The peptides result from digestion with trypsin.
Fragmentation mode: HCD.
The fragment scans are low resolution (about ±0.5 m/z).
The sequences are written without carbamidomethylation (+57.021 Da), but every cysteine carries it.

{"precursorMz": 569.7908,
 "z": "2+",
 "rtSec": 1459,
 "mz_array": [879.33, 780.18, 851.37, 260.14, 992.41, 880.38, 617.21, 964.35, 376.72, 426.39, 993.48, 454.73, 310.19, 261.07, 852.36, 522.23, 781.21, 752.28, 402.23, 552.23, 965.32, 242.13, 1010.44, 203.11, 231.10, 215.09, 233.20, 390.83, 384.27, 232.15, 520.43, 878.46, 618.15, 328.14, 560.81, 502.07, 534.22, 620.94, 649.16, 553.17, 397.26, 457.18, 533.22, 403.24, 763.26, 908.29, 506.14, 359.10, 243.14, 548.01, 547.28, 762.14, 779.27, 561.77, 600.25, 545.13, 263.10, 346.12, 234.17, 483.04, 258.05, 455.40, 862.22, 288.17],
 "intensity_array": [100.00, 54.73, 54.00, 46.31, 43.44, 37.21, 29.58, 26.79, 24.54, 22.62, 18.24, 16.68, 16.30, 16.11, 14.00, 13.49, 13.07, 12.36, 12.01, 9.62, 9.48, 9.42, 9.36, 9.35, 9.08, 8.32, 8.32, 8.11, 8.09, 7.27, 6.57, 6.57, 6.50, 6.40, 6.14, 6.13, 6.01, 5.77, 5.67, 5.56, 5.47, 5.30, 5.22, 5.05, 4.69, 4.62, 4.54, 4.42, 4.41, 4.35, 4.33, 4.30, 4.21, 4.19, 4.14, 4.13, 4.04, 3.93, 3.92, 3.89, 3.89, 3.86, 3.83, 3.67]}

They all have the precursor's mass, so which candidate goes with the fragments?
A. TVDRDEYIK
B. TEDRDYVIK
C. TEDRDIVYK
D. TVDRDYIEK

Final answer: B, TEDRDYVIK. b and y ions matched: 5 for A, 14 for B, 10 for C and 2 for D.

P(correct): 99%
Peak identities:
260.14: y2+ +IK
359.10: y3+ +V
522.23: y4+ +Y
397.26: y6++ +RD
454.73: y7++ +D
231.10: b2+ +TE
346.12: b3+ +D
502.07: b4+ +R
617.21: b5+ +D
780.18: b6+ +Y
390.83: b6++
879.33: b7+ +V
992.41: b8+ +I
242.13: y2-H2O+
310.19: y5-H2O++
328.14: b3-H2O+
600.25: b5-NH3+
763.26: b6-NH3+
862.22: b7-NH3+
203.11: a2+
752.28: a6+
851.37: a7+
560.81: precursor-H2O++
618.15: b5+ isotope
781.21: b6+ isotope
880.38: b7+ isotope
993.48: b8+ isotope